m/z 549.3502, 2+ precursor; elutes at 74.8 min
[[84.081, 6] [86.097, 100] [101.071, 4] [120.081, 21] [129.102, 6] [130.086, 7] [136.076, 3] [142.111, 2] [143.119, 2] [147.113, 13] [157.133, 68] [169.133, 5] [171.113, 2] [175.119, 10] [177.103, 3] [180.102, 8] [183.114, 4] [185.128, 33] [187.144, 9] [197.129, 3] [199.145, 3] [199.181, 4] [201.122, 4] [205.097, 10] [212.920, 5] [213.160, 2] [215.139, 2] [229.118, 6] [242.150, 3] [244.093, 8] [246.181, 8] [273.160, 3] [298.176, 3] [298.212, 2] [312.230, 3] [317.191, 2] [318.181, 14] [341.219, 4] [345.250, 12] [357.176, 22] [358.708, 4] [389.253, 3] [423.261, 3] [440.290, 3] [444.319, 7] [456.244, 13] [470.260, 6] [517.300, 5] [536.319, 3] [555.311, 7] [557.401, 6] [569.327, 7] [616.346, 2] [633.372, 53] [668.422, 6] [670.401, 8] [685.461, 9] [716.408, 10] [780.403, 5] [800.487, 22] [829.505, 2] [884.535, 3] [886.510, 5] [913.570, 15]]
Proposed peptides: {"ALLDQLVVVK": "99%"}
Calculated monoisotopic mass: 1096.6856 Da
Matched intensity: 62%
Backbone bonds with an ion: 8 of 9
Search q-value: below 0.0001
Measured neutral mass: 1096.686 Da
Stretches of unproven order: A1-L2
Peak labels: 84.081: imm. K-NH3, 86.097: imm. L/I, 101.071: imm. Q, 129.102: y1-H2O, 130.086: y1-NH3, 147.113: y1, 157.133: a2, 185.128: b2, 199.145: int. VV, 201.122: int. LD-CO, 213.160: int. LV, 229.118: int. LD, 242.150: int. QL, 244.093: int. DQ, 246.181: y2, 298.212: b3, 312.230: int. LVV, 341.219: int. QLV, 345.250: y3, 357.176: int. LDQ, 440.290: int. QLVV, 444.319: y4, 456.244: int. DQLV, 470.260: int. LLDQ, 557.401: y5, 685.461: y6, 800.487: y7, 913.570: y8

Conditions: The sample material stems from Dreissena polymorpha. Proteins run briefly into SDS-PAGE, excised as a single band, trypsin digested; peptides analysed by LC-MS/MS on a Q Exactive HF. Cleaved with trypsin.